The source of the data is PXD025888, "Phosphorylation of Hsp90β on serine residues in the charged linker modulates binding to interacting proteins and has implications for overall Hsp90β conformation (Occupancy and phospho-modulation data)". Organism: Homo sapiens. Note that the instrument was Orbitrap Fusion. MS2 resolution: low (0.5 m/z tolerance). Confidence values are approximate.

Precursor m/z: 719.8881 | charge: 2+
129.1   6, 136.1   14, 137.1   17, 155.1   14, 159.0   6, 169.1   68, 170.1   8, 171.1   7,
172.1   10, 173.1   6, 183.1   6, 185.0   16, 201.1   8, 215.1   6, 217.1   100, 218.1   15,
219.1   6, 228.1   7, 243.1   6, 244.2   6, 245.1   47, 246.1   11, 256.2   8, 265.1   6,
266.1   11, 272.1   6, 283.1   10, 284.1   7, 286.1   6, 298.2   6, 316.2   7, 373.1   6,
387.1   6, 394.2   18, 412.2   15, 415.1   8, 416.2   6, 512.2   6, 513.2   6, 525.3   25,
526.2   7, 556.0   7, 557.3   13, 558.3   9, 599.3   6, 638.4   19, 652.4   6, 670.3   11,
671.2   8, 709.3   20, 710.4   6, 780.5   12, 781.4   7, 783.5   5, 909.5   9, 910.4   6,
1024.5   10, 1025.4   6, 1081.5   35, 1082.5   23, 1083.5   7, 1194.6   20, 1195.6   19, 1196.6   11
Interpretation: IMLGDEAALLEQK(+8.01) (prob. 0.99)
Formula: C56[13C]6H107N13[15N]2O21S
Calculated monoisotopic mass: 1437.7629 Da
Precursor mass error: -0.8 ppm
Taxon: Homo sapiens
Neutral mass: 1437.762 Da
Assignments:
| m/z | ion |
|---|---|
| 137.1 | y1-H2O |
| 155.1 | y1 |
| 217.1 | a2 |
| 228.1 | b2-NH3 |
| 245.1 | b2 |
| 265.1 | y2-H2O |
| 266.1 | y2-NH3 |
| 283.1 | y2 |
| 387.1 | a4 |
| 394.2 | y3-H2O |
| 412.2 | y3 |
| 415.1 | b4 |
| 512.2 | b5-H2O |
| 525.3 | y4 |
| 526.2 | y4+i |
| 638.4 | y5 |
| 709.3 | y6 |
| 710.4 | y6+i |
| 780.5 | y7 |
| 781.4 | y7+i |
| 783.5 | b8-H2O |
| 909.5 | y8 |
| 910.4 | y8+i |
| 1024.5 | y9 |
| 1025.4 | y9+i |
| 1081.5 | y10 |
| 1082.5 | y10+i |
| 1194.6 | y11 |
| 1195.6 | y11+i |